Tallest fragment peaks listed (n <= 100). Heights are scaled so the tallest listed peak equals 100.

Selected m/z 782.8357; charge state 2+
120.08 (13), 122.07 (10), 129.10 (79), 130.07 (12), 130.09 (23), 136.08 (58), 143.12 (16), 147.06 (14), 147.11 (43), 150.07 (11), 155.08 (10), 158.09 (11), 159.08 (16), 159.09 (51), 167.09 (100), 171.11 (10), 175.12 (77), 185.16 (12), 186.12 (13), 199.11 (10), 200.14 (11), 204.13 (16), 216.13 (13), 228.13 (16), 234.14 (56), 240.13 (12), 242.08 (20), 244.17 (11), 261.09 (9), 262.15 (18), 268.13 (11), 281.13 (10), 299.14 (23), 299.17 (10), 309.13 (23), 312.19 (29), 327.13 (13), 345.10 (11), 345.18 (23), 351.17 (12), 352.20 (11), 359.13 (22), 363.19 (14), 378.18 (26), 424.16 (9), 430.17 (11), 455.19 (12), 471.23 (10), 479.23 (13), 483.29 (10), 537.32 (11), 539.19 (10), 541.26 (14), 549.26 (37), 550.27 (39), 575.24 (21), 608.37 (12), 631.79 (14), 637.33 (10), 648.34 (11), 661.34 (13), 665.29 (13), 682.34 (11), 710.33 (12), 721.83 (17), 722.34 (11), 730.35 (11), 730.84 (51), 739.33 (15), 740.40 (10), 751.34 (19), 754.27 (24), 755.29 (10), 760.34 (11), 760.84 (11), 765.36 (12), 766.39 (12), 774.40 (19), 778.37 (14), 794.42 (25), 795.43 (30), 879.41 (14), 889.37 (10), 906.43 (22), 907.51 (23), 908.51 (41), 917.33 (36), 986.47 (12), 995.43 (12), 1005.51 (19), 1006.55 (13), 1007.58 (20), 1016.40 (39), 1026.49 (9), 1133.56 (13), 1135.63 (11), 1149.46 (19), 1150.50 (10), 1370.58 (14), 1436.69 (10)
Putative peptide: (+57.02)-HNDDSQYVWESK, 70% / H(+57.02)NDDSQYVWESK, 20%
Peak labels for the leading candidate:
129.10	y1-H2O
130.09	y1-NH3
136.08	imm. Y
147.11	y1
159.09	imm. W
167.09	a1
216.13	y2-H2O
234.14	y2
281.13	a2
309.13	b2
345.10	int(NDD)
345.18	y3-H2O
363.19	y3
424.16	b3
539.19	b4
549.26	y4
648.34	y5
754.27	b6
917.33	b7
1016.40	b8
1026.49	y8
1370.58	y11

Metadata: Sampled organism(s): Arabidopsis thaliana. Conditions of this sample: material: anthers; time: flower stage 12-15; extract: immunoprecipitate. The digesting enzyme was trypsin. Fragmentation was carried out by HCD, with LTQ as the instrument.